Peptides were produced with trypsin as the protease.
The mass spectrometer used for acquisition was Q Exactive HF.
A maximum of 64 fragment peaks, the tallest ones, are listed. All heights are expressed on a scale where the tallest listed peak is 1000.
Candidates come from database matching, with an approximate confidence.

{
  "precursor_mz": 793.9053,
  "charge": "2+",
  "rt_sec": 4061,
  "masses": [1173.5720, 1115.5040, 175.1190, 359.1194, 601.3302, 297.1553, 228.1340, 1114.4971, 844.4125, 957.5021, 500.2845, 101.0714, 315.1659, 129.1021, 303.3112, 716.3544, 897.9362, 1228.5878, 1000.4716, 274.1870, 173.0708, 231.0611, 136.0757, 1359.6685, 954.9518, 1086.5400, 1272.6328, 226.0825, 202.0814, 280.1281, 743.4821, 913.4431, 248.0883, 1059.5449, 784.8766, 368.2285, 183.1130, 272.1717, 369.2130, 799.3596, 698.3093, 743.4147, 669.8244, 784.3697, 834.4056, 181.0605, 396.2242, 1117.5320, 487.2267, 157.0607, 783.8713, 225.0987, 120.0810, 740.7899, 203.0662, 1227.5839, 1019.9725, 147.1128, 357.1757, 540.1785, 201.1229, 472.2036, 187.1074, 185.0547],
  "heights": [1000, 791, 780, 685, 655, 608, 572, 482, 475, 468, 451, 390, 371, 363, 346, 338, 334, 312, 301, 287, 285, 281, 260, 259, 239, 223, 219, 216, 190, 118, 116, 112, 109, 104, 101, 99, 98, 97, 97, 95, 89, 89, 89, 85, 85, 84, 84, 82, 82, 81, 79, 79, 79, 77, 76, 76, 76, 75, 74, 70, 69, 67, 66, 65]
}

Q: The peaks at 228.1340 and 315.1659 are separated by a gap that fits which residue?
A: The distance between the peaks is 87.0319, which fits the residue mass of serine (S), 87.0320.

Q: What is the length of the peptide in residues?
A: The peptide has 14 residues.

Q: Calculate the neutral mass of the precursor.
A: M = (m/z − 1.00728) × 2 = 1585.796 Da.

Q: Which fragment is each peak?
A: 175.1190: y(1)+ +R, 274.1870: y(2)+ +V, 500.2845: y(4)+ +PE, 601.3302: y(5)+ +T, 716.3544: y(6)+ +D, 844.4125: y(7)+ +Q, 957.5021: y(8)+ +L, 1086.5400: y(9)+ +E, 1173.5720: y(10)+ +S, 1272.6328: y(11)+ +V, 1359.6685: y(12)+ +S, 228.1340: b(2)+ +LN, 315.1659: b(3)+ +S, 297.1553: b(3)-H2O+, 396.2242: b(4)-H2O+, 187.1074: int SV, 202.0814: int NS, 357.1757: int LQD, 101.0714: immonium Q

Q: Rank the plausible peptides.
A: LNSVSELQDTPEVR - firm

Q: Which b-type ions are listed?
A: b2 and b3.

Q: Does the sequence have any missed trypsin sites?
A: None.

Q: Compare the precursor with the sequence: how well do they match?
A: That is an error of +0.8 ppm, since the calculated m/z is 793.9047.

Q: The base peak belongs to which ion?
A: Ion y(10)+ is the peak at m/z 1173.5720: the last 10 residues (SELQDTPEVR), charge 1+.